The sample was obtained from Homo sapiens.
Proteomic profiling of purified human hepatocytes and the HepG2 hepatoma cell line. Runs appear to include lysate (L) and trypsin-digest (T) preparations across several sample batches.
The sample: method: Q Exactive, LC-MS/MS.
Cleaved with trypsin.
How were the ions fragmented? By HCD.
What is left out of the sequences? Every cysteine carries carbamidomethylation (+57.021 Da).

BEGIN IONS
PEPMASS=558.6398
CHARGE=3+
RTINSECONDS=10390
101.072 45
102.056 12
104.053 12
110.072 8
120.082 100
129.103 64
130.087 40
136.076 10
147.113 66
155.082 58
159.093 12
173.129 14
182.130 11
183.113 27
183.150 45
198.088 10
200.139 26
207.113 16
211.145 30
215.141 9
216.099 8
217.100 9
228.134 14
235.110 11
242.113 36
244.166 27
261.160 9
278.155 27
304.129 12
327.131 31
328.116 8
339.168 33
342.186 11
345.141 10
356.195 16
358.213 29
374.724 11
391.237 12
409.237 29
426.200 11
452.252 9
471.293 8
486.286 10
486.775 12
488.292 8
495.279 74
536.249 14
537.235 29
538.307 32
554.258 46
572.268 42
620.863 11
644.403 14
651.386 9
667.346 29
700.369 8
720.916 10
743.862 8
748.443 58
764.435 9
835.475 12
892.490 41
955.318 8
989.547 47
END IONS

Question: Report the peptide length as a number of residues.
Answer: A total of 15 residues.

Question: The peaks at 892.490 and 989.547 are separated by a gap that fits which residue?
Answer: The peaks are 97.057 apart, matching proline (P) with residue mass 97.053.

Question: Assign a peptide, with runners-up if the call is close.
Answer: QVQSEIPGSPIFLMK
Conf.: secure
Other contenders: -

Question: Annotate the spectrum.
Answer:
m/z 120.08: F immonium
m/z 495.28: y9++
m/z 147.11: y1
m/z 129.10: y1-H2O
m/z 155.08: int PG
m/z 748.44: y6
m/z 989.55: y9
m/z 554.26: b5-H2O
m/z 183.15: int IP-CO
m/z 101.07: a1
m/z 572.27: b5
m/z 892.49: y8
m/z 130.09: y1-NH3
m/z 242.11: int PGS
m/z 339.17: b3-NH3
m/z 538.31: y4
m/z 327.13: int QSE-H2O
m/z 211.15: int IP
m/z 667.35: b6-H2O
m/z 358.21: int PIF
m/z 409.24: y7-H2O++
m/z 278.16: y2
m/z 200.14: a2
m/z 356.20: b3
m/z 228.13: b2
m/z 102.06: E immonium
m/z 391.24: y3
m/z 104.05: M immonium
m/z 835.48: y7
m/z 426.20: b4-NH3
m/z 374.72: y6++
m/z 345.14: int QSE
m/z 198.09: int QS-H2O
m/z 452.25: int PGSPI
m/z 651.39: y5
m/z 261.16: int IF
m/z 471.29: int PIFL
m/z 216.10: int QS

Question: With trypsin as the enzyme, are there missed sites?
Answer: No site was missed.